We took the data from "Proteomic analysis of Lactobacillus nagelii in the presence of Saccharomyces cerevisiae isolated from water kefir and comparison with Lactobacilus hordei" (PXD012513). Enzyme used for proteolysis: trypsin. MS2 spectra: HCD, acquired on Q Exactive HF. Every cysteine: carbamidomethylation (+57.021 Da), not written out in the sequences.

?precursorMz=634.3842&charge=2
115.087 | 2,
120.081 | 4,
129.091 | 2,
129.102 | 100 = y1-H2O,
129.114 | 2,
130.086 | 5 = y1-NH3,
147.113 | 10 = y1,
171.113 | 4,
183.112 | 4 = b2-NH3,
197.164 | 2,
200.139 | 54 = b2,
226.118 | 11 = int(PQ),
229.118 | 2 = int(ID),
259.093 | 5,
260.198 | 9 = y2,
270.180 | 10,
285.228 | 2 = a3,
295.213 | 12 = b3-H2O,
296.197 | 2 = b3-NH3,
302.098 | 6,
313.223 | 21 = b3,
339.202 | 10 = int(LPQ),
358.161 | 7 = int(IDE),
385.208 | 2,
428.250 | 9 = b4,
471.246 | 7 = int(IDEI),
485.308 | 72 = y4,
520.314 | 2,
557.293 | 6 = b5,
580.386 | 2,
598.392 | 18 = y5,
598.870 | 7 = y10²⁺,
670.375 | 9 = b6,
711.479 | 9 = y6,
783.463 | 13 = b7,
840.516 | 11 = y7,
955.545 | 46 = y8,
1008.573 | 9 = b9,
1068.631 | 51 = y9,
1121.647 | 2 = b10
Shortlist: {"AKIDEILPQIK": "very strong"}
Mods: none
Chemical formula: C58H102N14O17
Monoisotopic mass: 1266.7547 Da
Bonds covered: 9 of 10
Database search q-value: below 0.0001
Source protein: Tagatose-6-phosphate kinase (BSQ49_00325, A0A3Q8CAS1)
Order taken from the database: P8-Q9